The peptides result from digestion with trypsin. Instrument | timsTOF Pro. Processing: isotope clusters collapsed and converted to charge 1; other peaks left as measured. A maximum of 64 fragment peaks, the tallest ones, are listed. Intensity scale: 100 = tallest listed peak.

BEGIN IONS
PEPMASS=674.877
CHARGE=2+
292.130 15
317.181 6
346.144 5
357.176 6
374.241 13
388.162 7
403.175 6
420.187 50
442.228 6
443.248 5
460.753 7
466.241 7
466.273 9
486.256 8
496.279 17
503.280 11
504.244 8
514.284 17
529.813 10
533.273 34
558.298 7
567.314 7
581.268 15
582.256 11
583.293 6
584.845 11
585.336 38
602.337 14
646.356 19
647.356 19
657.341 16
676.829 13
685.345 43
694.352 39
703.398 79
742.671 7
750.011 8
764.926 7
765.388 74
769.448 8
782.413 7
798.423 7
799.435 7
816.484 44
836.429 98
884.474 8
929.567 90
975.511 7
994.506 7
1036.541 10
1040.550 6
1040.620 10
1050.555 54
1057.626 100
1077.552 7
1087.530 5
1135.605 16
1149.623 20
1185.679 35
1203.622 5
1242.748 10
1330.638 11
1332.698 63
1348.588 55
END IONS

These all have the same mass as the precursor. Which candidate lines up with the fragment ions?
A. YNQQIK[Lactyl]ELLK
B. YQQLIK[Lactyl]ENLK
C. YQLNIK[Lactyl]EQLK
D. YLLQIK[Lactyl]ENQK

The peptide is YQQLIK[Lactyl]ENLK (B). Matched b and y ions stand at 1 for A, 12 for B, 3 for C and 1 for D.

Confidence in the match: 90%
Ion assignments:
b2 292.130
int. ENL 357.176
y3 374.241
b3 420.187
int. IK[Lactyl]E 443.248
y4-NH3 486.256
y4 503.280
b4 533.273
b5 646.356
y5 703.398
y6 816.484
y7 929.567
b7 975.511
y8 1057.626
y9 1185.679